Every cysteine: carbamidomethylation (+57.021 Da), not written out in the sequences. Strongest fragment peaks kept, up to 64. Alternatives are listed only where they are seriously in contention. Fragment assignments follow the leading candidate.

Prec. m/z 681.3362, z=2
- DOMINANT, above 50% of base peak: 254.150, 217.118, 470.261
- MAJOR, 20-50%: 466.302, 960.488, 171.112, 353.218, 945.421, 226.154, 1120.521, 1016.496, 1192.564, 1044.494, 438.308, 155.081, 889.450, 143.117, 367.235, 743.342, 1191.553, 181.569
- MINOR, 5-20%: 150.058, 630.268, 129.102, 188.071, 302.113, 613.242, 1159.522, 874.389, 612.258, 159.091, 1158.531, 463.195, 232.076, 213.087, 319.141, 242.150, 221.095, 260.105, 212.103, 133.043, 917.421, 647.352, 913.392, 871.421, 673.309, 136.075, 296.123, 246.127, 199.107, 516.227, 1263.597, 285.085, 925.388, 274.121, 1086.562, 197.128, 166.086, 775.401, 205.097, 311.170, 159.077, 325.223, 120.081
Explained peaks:
120.081,F immonium
133.043,C(cam) immonium
143.117,a2
166.086,y1
171.112,b2
242.150,b3
647.352,y5
775.401,y6
871.421,b8
889.450,y7
960.488,y8
1120.521,y9
1191.553,y10
1192.564,y10 isotope
Putative peptide: VAACANQRPDLF
Probability: 0.99
Also possible: none in contention
Mods: only the fixed ones | Formula: C58H92N18O18S | Theoretical neutral mass: 1360.6558 Da | Backbone bonds with an ion: 8 of 11 | From protein: Prolyl endopeptidase (PREP, P48147) | Protein positions: 560-571 | Protein's organism: Homo sapiens | Precursor neutral mass: 1360.658 Da | Residues whose order the peaks leave open: V1-A2, P9-L11

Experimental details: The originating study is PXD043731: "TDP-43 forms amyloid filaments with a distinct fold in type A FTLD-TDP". Biological source: Homo sapiens. The study determines cryo-EM structures of assembled TDP-43 filaments from prefrontal cortex of individuals with type A FTLD-TDP. Mass spectrometry of the sarkosyl-insoluble, pronase-treated filament fraction was used to identify post-translational modifications of assembled TDP-43. The two runs are STAGE-tip fractions of chymotryptic digests; there is no control group. Digestion of the proteins employed chymotrypsin. Measured on Orbitrap Eclipse (HCD).